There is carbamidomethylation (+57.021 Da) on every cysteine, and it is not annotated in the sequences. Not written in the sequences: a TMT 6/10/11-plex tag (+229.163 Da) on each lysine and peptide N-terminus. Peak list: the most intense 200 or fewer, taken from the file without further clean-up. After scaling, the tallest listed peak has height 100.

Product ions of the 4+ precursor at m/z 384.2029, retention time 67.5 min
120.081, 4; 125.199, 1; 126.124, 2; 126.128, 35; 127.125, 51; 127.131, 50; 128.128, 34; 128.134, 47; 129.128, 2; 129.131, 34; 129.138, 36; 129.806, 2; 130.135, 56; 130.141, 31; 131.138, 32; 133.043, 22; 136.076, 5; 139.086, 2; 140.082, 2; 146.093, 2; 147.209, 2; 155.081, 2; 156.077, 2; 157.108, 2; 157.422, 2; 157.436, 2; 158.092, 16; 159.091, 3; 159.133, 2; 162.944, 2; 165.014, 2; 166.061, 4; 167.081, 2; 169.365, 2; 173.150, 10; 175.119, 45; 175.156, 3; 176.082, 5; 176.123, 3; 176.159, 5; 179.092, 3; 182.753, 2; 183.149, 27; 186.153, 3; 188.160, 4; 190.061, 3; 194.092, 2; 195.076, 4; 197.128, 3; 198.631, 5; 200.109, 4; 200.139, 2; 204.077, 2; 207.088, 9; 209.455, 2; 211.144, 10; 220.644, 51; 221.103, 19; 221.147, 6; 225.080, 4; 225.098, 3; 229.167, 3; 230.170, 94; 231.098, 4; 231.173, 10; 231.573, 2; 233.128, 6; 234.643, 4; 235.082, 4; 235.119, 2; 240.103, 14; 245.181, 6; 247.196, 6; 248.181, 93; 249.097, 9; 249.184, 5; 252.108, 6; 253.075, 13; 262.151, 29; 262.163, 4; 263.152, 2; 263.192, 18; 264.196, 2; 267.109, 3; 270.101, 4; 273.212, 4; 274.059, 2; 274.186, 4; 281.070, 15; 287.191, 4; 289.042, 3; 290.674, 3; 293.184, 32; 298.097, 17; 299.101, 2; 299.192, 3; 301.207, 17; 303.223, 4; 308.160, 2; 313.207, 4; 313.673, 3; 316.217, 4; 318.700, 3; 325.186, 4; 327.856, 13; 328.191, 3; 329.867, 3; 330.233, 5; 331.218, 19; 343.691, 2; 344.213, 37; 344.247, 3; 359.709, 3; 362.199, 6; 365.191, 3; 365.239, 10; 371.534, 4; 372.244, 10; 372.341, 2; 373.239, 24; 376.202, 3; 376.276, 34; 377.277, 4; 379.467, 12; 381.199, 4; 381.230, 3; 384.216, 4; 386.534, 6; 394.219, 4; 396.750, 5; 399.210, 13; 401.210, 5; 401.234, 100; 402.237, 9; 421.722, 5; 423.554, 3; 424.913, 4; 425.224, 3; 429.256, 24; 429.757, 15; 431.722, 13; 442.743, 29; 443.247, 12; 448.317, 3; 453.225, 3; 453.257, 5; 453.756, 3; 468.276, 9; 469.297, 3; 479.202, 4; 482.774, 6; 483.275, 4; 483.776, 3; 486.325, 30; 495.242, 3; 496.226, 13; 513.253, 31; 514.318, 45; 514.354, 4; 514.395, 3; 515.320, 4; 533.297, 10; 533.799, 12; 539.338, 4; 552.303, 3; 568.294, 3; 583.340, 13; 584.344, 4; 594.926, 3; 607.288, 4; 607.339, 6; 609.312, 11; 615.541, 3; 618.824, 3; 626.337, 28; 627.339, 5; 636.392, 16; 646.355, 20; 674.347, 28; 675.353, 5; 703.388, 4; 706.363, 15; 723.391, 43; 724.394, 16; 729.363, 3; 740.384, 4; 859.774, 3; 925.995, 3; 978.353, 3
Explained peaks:
* 126.124 = reporter
* 126.128 = reporter
* 127.125 = reporter
* 127.131 = reporter
* 128.128 = reporter
* 128.134 = reporter
* 129.128 = reporter
* 129.131 = reporter
* 129.138 = reporter
* 130.135 = reporter
* 130.141 = reporter
* 131.138 = reporter
* 133.043 = imm. C(cam)
* 157.108 = y1-18
* 158.092 = y1-17
* 175.119 = y1
* 176.123 = y1 M+1
* 200.109 = y3^2+
* 230.170 = intact tag
* 231.173 = intact tag M+1
* 262.151 = y2
* 263.152 = y2 M+1
* 313.673 = y5^2+
* 316.217 = a1
* 325.186 = int. PLN
* 344.213 = b1
* 362.199 = y6^2+
* 365.191 = int. LNH
* 373.239 = a2
* 381.199 = y3-18
* 399.210 = y3
* 401.234 = b2
* 402.237 = b2 M+1
* 421.722 = y7-18^2+
* 486.325 = a3
* 495.242 = y4-18
* 496.226 = y4-17
* 513.253 = y4
* 514.318 = b3
* 515.320 = b3 M+1
* 568.294 = b8^2+
* 609.312 = y5-17
* 626.337 = y5
* 627.339 = y5 M+1
* 646.355 = a4
* 674.347 = b4
* 675.353 = b4 M+1
* 706.363 = y6-17
* 723.391 = y6
* 724.394 = y6 M+1
Matches:
  NGLCHPLNHSR | almost certain
Calculated mass: 1532.7833 Da
Mass error: -0.5 ppm
Bonds covered: 10 of 10
Protein's organism: Homo sapiens

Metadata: Organism(s): Homo sapiens. Sample conditions: material: lung tissue; clinical group: never-smoker lung adenocarcinoma without EGFR or ALK alteration; extract: tryptic peptides, high-pH reversed-phase fraction, global proteome; fraction: 19. The digesting enzyme was trypsin. For these measurements the instrument was Q Exactive and fragmentation was done by HCD.